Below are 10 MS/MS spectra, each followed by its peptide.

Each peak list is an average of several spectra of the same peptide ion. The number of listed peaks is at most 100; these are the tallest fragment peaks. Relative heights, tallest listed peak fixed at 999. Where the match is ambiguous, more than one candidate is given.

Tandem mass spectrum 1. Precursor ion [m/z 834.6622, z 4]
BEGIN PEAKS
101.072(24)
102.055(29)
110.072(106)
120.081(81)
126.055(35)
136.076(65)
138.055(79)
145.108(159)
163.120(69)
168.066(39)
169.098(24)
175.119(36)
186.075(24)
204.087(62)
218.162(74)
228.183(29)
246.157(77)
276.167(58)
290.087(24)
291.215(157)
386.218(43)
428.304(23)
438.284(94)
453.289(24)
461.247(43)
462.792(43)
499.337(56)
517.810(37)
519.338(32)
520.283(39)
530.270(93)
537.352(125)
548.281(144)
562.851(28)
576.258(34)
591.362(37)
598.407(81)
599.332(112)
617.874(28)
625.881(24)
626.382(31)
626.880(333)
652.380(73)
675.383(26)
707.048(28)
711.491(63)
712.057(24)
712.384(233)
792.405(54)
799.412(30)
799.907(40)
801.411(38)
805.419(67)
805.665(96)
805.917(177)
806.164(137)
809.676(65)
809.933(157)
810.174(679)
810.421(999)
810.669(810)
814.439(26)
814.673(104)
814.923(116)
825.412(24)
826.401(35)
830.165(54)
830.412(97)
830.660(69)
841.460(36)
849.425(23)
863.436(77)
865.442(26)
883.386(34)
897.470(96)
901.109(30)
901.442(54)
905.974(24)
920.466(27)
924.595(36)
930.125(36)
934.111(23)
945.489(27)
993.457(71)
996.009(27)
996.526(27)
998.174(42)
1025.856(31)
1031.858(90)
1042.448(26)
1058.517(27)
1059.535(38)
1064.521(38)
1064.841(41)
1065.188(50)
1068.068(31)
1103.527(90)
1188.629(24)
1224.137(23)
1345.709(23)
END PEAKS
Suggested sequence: (+144.10)-TGTGSPFAGNS(+79.97)PAREGEQDAGSLK(+144.10)DVFK(+144.10) (very high, 99%)
Cleavages seen: 18 of 27
Marked peaks: y1 = 291.22 | y2 = 438.28 | y3 = 537.35 | y4 = 652.38 | y5^2+ = 462.79 | y6^2+ = 519.34 | y7^2+ = 562.85 | y8^2+ = 591.36 | y9^2+ = 626.88 | y13^2+ = 841.46 | y14^2+ = 905.97 | y17^2+ = 1068.07 | y17^3+ = 712.38 | y23^3+ = 930.13 | b1 = 246.16 | b4 = 461.25 | b5 = 548.28 | b7 = 792.41 | b8 = 863.44 | b9 = 920.47 | b19^2+ = 1042.45 | y9-H2O^2+ = 617.87 | y10-H2O^2+ = 675.38 | y14-NH3^2+ = 897.47 | y23-H3PO4^2+ = 1345.71 | b3-H2O = 386.22 | b5-H2O = 530.27 | b11-H3PO4 = 1103.53 | b19-H3PO4^2+ = 993.46 | a1 = 218.16 | a5 = 520.28 | parent-H3PO4^4+ = 810.17 | parent-H2O^4+ = 830.17 | parent-NH3^4+ = 830.41 | imm. Q = 101.07 | imm. E = 102.06 | imm. F = 120.08 | whole tag = 145.11 | parent-H3PO4^4+ isotope = 810.42 | parent-H3PO4^4+ 2nd isotope = 810.67 | parent-NH3^4+ isotope = 830.66

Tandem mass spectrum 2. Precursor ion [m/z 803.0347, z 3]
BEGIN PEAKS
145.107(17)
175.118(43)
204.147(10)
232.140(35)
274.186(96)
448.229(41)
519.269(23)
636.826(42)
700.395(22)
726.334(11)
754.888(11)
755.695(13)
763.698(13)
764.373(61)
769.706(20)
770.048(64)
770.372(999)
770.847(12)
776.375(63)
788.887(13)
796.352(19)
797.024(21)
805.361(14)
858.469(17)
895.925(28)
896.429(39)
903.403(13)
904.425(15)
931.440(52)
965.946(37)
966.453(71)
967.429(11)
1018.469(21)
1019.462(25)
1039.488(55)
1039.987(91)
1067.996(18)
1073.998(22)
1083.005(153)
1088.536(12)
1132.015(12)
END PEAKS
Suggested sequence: (+144.10)-SFS(+79.97)ASQSTDREEASPVTEVR (high, 95%)
Cleavages seen: 8 of 19
Marked peaks: y1 = 175.12 | y2 = 274.19 | y6 = 700.40 | y8 = 858.47 | y11^2+ = 636.83 | y16^2+ = 895.93 | y17^2+ = 931.44 | b1 = 232.14 | y18-H3PO4^2+ = 965.95 | y19-H3PO4^2+ = 1039.49 | b3-H3PO4 = 448.23 | b4-H3PO4 = 519.27 | b12-H3PO4^2+ = 726.33 | b14-H3PO4^2+ = 805.36 | b18-H3PO4^2+ = 1018.47 | b19-H3PO4^2+ = 1068.00 | a1 = 204.15 | parent-H3PO4^3+ = 770.37 | parent-H2O^3+ = 797.02 | whole tag = 145.11 | y16^2+ isotope = 896.43 | y18-H3PO4^2+ isotope = 966.45 | y19-H3PO4^2+ isotope = 1039.99

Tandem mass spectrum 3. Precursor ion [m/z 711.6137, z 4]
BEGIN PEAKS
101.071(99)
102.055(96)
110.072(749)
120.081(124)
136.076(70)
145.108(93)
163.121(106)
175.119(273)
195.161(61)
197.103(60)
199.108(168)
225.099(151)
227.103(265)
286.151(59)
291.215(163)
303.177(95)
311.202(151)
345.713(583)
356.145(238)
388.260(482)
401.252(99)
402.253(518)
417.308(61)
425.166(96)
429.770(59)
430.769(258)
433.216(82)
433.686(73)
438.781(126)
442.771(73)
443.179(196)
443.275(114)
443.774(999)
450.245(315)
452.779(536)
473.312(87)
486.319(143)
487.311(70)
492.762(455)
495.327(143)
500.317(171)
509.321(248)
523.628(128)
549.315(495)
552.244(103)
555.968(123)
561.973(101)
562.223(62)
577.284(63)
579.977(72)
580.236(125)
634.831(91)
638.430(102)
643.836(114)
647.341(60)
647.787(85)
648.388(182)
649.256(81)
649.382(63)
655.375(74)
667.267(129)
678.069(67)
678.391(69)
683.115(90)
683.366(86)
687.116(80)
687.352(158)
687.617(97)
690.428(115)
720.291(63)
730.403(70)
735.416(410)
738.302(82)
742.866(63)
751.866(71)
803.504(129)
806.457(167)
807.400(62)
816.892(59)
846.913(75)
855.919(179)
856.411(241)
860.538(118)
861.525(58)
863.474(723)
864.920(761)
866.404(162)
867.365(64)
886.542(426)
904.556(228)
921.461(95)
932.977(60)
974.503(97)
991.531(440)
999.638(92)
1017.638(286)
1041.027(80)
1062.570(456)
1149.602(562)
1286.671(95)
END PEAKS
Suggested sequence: (+144.10)-K(+144.10)FGS(+79.97)LTLPEESHSAQGASVVFQR (very high, 99%)
Cleavages seen: 18 of 22
Marked peaks: y1 = 175.12 | y2 = 303.18 | y3 = 450.25 | y4 = 549.32 | y5 = 648.39 | y6 = 735.42 | y7 = 806.46 | y8 = 863.47 | y9 = 991.53 | y10 = 1062.57 | y11 = 1149.60 | y12 = 1286.67 | y12^2+ = 643.84 | y13^2+ = 687.35 | y14^2+ = 751.87 | y16^2+ = 864.92 | y17^2+ = 921.46 | b1 = 417.31 | b3^2+ = 311.20 | y2-NH3 = 286.15 | y3-NH3 = 433.22 | y9-NH3 = 974.50 | y12-H2O^2+ = 634.83 | y14-H2O^2+ = 742.87 | y16-H2O^2+ = 855.92 | y16-NH3^2+ = 856.41 | b4-H3PO4^2+ = 345.71 | b5-H3PO4 = 803.50 | b5-H3PO4^2+ = 402.25 | b6-H3PO4 = 904.56 | b6-H3PO4^2+ = 452.78 | b6-H2O^2+ = 492.76 | b7-H3PO4 = 1017.64 | b7-H3PO4^2+ = 509.32 | b11-H3PO4^2+ = 730.40 | parent-H3PO4^4+ = 687.12 | int(SH-CO) = 197.10 | int(PE-CO) = 199.11 | int(SH) = 225.10 | int(PE) = 227.10 | int(PEE) = 356.15 | int(PEES) = 443.18 | int(PEESH) = 580.24 | int(PEESHS) = 667.27 | imm. Q = 101.07 | imm. E = 102.06 | imm. H = 110.07 | imm. F = 120.08 | whole tag = 145.11 | y5 isotope = 649.38

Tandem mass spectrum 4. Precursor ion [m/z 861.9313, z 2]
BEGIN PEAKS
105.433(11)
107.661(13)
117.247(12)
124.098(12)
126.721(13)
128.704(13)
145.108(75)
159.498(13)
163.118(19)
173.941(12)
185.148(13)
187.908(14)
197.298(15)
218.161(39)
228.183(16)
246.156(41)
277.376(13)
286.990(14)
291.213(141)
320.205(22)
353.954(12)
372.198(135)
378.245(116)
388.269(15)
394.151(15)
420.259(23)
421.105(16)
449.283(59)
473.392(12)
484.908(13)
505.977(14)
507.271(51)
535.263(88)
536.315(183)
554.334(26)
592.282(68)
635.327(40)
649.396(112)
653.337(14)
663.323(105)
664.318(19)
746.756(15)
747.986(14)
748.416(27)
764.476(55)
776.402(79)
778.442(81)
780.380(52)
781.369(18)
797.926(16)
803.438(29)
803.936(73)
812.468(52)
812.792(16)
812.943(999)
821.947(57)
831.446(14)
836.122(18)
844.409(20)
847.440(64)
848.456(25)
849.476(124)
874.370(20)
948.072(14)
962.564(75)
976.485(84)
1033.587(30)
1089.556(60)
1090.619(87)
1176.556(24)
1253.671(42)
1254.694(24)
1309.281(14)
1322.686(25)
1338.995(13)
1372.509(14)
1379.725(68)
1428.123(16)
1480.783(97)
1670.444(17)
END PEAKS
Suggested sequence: (+144.10)-TGS(+79.97)YGALAEISASK(+144.10) (very high, 99%)
Cleavages seen: 12 of 13
Marked peaks: y1 = 291.21 | y2 = 378.25 | y3 = 449.28 | y4 = 536.32 | y5 = 649.40 | y6 = 778.44 | y7 = 849.48 | y8 = 962.56 | y9 = 1033.59 | y10 = 1090.62 | y11 = 1253.67 | b1 = 246.16 | b7 = 874.37 | y12-H3PO4 = 1322.69 | y13-H3PO4 = 1379.73 | b3-H3PO4 = 372.20 | b4-H3PO4 = 535.26 | b5-H3PO4 = 592.28 | b6-H3PO4 = 663.32 | b7-H3PO4 = 776.40 | b8-H3PO4 = 847.44 | b9-H3PO4 = 976.49 | b10-H3PO4 = 1089.56 | a1 = 218.16 | parent-H3PO4^2+ = 812.94 | whole tag = 145.11 | b6-H3PO4 isotope = 664.32 | b8-H3PO4 isotope = 848.46 | y11 isotope = 1254.69

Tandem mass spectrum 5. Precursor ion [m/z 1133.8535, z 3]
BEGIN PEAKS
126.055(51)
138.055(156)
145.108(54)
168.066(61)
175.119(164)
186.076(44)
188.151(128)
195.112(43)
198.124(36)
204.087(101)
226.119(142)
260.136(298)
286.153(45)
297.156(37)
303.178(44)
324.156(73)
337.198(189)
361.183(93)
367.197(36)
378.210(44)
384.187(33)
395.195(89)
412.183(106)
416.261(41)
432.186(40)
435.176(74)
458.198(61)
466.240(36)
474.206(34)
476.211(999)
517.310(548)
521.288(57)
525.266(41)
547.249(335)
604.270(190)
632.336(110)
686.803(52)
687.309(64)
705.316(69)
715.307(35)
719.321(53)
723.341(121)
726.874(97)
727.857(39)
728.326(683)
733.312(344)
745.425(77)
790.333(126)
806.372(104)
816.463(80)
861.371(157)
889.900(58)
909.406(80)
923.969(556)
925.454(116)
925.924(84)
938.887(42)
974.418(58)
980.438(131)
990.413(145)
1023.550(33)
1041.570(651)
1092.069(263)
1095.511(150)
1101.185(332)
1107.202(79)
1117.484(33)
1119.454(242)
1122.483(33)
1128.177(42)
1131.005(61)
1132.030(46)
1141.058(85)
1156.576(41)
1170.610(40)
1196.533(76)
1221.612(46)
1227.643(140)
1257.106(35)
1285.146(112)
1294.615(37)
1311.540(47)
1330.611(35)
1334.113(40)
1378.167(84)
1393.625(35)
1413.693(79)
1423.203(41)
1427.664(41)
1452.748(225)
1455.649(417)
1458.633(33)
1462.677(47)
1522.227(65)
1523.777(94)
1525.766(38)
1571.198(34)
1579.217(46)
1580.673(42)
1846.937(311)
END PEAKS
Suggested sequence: (+144.10)-DTDAGEGAEEPRT(+79.97)PPEAPQGEPQALDTLQR (very high, 99%)
Cleavages seen: 24 of 29
Marked peaks: y1 = 175.12 | y2 = 303.18 | y3 = 416.26 | y4 = 517.31 | y5 = 632.34 | y6 = 745.43 | y7 = 816.46 | y9 = 1041.57 | y9^2+ = 521.29 | y10 = 1170.61 | y11 = 1227.64 | y13 = 1452.75 | y13^2+ = 726.87 | y14 = 1523.78 | y17 = 1846.94 | y17^2+ = 923.97 | y20^2+ = 1141.06 | y24^2+ = 1334.11 | y27^2+ = 1462.68 | b1 = 260.14 | b2 = 361.18 | b3 = 476.21 | b4 = 547.25 | b5 = 604.27 | b6 = 733.31 | b7 = 790.33 | b8 = 861.37 | b9 = 990.41 | b10 = 1119.45 | b12^2+ = 686.80 | b16^2+ = 938.89 | b17^2+ = 974.42 | y2-NH3 = 286.15 | y9-H2O = 1023.55 | y20-H3PO4^2+ = 1092.07 | y21-H3PO4^2+ = 1156.58 | y24-H3PO4^2+ = 1285.15 | y26-H3PO4^2+ = 1378.17 | y27-H3PO4^2+ = 1413.69 | b3-H2O = 458.20 | b6-H2O = 715.31 | b13-H3PO4 = 1455.65 | b13-H3PO4^2+ = 728.33 | b16-H3PO4^2+ = 889.90 | b21-H3PO4^2+ = 1131.01 | a6 = 705.32 | parent-H3PO4^3+ = 1101.19 | parent-NH3^3+ = 1128.18 | int(PP) = 195.11 | int(PQ-CO) = 198.12 | int(PQ) = 226.12 | int(APQ) = 297.16 | int(PPE) = 324.16 | int(PPEA) = 395.20 | int(PQGE) = 412.18 | int(PRT(+79.97)) = 435.18 | int(PQALD) = 525.27 | whole tag = 145.11 | b12^2+ isotope = 687.31

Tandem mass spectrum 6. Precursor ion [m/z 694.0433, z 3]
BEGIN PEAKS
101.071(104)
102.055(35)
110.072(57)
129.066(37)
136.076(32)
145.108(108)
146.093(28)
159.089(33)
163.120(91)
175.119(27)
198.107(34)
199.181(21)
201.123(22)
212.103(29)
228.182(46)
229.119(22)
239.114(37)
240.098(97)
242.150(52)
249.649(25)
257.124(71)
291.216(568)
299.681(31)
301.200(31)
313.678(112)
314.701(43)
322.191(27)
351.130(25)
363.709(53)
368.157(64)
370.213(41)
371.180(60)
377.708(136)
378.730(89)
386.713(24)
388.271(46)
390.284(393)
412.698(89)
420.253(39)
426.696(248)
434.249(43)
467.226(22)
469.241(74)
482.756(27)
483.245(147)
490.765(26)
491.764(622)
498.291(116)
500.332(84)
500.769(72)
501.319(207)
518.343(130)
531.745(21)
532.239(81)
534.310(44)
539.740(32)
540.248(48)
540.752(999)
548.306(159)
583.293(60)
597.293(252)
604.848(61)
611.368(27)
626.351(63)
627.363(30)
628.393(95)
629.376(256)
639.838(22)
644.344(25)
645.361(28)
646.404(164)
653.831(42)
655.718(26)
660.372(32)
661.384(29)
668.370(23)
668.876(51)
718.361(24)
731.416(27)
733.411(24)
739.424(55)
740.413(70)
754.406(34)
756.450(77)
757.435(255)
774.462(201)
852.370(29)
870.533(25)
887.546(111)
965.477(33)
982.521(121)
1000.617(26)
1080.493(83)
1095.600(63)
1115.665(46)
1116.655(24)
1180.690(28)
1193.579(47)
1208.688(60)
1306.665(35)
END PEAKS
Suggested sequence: (+144.10)-RQS(+79.97)QQLDLLQQQVK(+144.10) (very high, 99%)
Cleavages seen: 9 of 13
Marked peaks: y1 = 291.22 | y2 = 390.28 | y3 = 518.34 | y4 = 646.40 | y5 = 774.46 | y6 = 887.55 | y7 = 1000.62 | y8 = 1115.67 | b5^2+ = 426.70 | b6 = 965.48 | b6^2+ = 483.25 | b7 = 1080.49 | b7^2+ = 540.75 | b8 = 1193.58 | b8^2+ = 597.29 | b9 = 1306.67 | b9^2+ = 653.83 | y3-H2O = 500.33 | y3-NH3 = 501.32 | y4-H2O = 628.39 | y4-NH3 = 629.38 | y5-NH3 = 757.44 | b3-H3PO4 = 498.29 | b3-H3PO4^2+ = 249.65 | b4-H3PO4 = 626.35 | b4-H3PO4^2+ = 313.68 | b5-H3PO4 = 754.41 | b5-H3PO4^2+ = 377.71 | b6-H3PO4^2+ = 434.25 | b7-H3PO4 = 982.52 | b7-H3PO4^2+ = 491.76 | b7-H2O^2+ = 531.75 | b7-NH3^2+ = 532.24 | b8-H3PO4 = 1095.60 | b8-H3PO4^2+ = 548.31 | b9-H3PO4 = 1208.69 | b9-H3PO4^2+ = 604.85 | b10-H3PO4^2+ = 668.88 | parent-H3PO4^3+ = 661.38 | int(LD-CO) = 201.12 | int(LD) = 229.12 | int(QL) = 242.15 | int(QQ) = 257.12 | int(QQL) = 370.21 | imm. Q = 101.07 | whole tag = 145.11 | b4-H3PO4 isotope = 627.36 | y8 isotope = 1116.66

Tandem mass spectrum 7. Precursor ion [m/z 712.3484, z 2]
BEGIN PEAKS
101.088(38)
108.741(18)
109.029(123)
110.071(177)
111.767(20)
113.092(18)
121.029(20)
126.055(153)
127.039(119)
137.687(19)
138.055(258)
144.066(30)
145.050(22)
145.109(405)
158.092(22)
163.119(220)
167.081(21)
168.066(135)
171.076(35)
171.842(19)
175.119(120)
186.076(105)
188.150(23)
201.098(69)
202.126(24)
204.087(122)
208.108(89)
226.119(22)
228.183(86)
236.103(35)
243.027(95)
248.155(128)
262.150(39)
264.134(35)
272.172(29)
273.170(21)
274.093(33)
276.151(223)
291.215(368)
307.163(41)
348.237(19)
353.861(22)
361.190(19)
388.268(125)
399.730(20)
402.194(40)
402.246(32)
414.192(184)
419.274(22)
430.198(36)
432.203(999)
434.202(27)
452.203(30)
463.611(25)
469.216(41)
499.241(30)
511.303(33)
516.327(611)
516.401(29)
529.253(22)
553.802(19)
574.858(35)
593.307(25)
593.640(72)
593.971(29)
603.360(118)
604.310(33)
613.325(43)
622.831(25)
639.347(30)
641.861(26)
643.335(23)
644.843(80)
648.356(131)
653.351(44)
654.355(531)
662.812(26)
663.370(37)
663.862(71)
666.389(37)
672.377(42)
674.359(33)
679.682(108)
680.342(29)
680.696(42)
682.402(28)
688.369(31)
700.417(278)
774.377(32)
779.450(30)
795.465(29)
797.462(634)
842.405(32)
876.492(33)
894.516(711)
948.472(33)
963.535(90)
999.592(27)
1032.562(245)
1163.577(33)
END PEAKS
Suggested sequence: (+144.10)-MSS(+79.97)PPPSPQK(+144.10) (high, 95%)
Cleavages seen: 8 of 9
Marked peaks: y1 = 291.22 | y2 = 419.27 | y3 = 516.33 | y4 = 603.36 | y5 = 700.42 | y6 = 797.46 | y7 = 894.52 | b1 = 276.15 | y2-NH3 = 402.25 | y5-H2O = 682.40 | y6-H2O = 779.45 | y8-H3PO4 = 963.54 | b3-H3PO4 = 432.20 | b4-H3PO4 = 529.25 | a1 = 248.16 | int(PQ) = 226.12 | int(PPPSPQ) = 604.31 | whole tag = 145.11

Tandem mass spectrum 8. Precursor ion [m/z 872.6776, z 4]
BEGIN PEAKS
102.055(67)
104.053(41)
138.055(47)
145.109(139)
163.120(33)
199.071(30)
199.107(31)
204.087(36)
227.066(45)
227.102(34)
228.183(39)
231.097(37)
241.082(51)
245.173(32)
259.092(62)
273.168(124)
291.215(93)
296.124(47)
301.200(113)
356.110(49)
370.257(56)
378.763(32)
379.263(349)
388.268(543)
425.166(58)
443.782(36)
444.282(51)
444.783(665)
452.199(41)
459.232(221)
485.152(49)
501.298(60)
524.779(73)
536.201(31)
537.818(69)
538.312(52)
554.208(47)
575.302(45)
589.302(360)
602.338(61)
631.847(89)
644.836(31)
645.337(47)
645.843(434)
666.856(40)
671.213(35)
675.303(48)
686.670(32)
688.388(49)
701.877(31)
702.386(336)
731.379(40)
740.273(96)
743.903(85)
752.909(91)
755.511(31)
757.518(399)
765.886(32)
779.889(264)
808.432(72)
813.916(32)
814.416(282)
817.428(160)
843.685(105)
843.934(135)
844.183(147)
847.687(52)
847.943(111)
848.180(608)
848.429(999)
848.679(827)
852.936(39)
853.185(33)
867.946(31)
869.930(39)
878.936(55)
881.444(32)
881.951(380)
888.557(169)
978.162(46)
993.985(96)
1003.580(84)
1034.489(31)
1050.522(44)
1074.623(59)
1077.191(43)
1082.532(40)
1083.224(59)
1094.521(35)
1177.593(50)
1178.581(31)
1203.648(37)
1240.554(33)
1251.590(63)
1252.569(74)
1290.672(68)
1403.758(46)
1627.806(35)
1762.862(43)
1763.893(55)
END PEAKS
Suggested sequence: (+144.10)-QADSETK(+144.10)EIITEEPS(+79.97)EEEADMPK(+144.10)PK(+144.10) (very high, 99%)
Cleavages seen: 19 of 24
Marked peaks: y1 = 291.22 | y2 = 388.27 | y4 = 757.52 | y4^2+ = 379.26 | y5 = 888.56 | y5^2+ = 444.78 | y6 = 1003.58 | y7 = 1074.62 | y7^2+ = 537.82 | y8^2+ = 602.34 | y9^2+ = 666.86 | y10^2+ = 731.38 | b1 = 273.17 | b3 = 459.23 | b5 = 675.30 | b7^2+ = 524.78 | b8 = 1177.59 | b8^2+ = 589.30 | b9 = 1290.67 | b9^2+ = 645.84 | b10 = 1403.76 | b10^2+ = 702.39 | b11^2+ = 752.91 | b12^2+ = 817.43 | b13^2+ = 881.95 | y2-H2O = 370.26 | y11-H3PO4^2+ = 765.89 | y12-H3PO4^2+ = 814.42 | y13-H3PO4^2+ = 878.94 | y15-H3PO4^2+ = 993.99 | y16-H3PO4^2+ = 1050.52 | b11-H2O^2+ = 743.90 | b12-H2O^2+ = 808.43 | b20-H3PO4^2+ = 1251.59 | a1 = 245.17 | parent-H3PO4^4+ = 848.18 | int(EP-CO) = 199.11 | int(EP) = 227.10 | int(ET) = 231.10 | int(EE-H2O) = 241.08 | int(EE) = 259.09 | int(MPK(+144.10)) = 501.30 | imm. E = 102.06 | imm. M = 104.05 | whole tag = 145.11 | y7^2+ isotope = 538.31 | parent-H3PO4^4+ isotope = 848.43 | parent-H3PO4^4+ 2nd isotope = 848.68 | b8 isotope = 1178.58

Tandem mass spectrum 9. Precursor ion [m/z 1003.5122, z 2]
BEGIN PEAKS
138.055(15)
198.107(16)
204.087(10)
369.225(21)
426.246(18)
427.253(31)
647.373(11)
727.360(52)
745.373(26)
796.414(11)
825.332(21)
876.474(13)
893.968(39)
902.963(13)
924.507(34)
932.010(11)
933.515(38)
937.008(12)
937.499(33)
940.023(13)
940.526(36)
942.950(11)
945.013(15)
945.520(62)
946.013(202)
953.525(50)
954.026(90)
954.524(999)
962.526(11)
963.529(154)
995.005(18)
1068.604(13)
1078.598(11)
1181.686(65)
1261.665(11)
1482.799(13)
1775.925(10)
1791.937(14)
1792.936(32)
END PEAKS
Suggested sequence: (+144.10)-RGS(+79.97)QGDIK(+144.10)QQNGPPR (high, 90%)
Cleavages seen: 5 of 14
Marked peaks: y3 = 369.23 | y4 = 426.25 | y7 = 796.41 | y8 = 1068.60 | y9 = 1181.69 | b6 = 825.33 | b3-H3PO4 = 427.25 | b6-H3PO4 = 727.36 | b11-H3PO4 = 1482.80 | parent-H3PO4^2+ = 954.52 | parent-NH3^2+ = 995.01

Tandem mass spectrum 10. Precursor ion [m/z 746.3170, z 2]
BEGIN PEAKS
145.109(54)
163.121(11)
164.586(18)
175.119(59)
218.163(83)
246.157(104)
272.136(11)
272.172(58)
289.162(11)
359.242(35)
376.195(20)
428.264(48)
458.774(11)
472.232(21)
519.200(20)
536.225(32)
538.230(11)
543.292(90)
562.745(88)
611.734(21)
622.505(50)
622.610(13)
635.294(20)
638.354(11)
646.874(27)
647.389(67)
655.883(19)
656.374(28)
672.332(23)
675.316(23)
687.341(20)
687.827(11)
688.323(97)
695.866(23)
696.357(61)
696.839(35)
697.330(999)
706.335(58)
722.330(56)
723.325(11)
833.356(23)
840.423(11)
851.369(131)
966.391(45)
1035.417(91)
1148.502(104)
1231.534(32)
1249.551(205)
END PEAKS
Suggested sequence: (+144.10)-TLS(+79.97)DESVC(+57.02)SNR (very high, 99%)
Cleavages seen: 10 of 10
Marked peaks: y1 = 175.12 | y2 = 289.16 | y3 = 376.20 | y4 = 536.23 | y5 = 635.29 | y6 = 722.33 | y7 = 851.37 | y8 = 966.39 | b1 = 246.16 | b2 = 359.24 | y2-NH3 = 272.14 | y4-NH3 = 519.20 | y7-H2O = 833.36 | y9-H3PO4 = 1035.42 | y10-H3PO4 = 1148.50 | b3-H3PO4 = 428.26 | b4-H3PO4 = 543.29 | b5-H3PO4 = 672.33 | a1 = 218.16 | parent-H3PO4^2+ = 697.33 | whole tag = 145.11 | y6 isotope = 723.33

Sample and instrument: Sample: Mus musculus. The experiment used HCD for fragmentation.